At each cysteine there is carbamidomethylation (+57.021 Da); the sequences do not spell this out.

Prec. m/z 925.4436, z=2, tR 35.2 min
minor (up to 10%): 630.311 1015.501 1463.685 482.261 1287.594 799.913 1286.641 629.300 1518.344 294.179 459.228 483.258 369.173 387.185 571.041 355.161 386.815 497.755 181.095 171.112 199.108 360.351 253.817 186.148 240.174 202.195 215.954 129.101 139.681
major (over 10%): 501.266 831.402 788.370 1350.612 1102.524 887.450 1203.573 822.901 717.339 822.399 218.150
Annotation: 218.150 [y2 +AK]; 501.266 [y5 +PGE]; 630.311 [y6 +E]; 717.339 [y7 +S]; 788.370 [y8 +A]; 887.450 [y9 +V]; 1015.501 [y10 +Q]; 1102.524 [y11 +S]; 1203.573 [y12 +T]; 1350.612 [y13 +M(ox)]; 1463.685 [y14 +L]; 831.402 [y16^2+ +PT]; 387.185 [b4]; 129.101 [y1-18]; 483.258 [y5-18]; 822.399 [y16-18^2+]; 822.901 [y16-17^2+]; 369.173 [b4-18]; 482.261 [b5-18]; 629.300 [b6-18]; 171.112 [internal VA]; 181.095 [internal PT-18]; 199.108 [internal PT]; 355.161 [internal PGEA]; 459.228 [internal PTLM(ox)]
Best match: TSPTLM(ox)TSQVASEPGEAK (prob. 0.99)
Mass error: -2.6 ppm | Intensity explained: 86% | Bond coverage: 12 of 17 | Order not shown by the fragments: T1-S2, P3-T4, P14-E16, A17-K18

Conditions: The sample is from Homo sapiens. These are HCD spectra.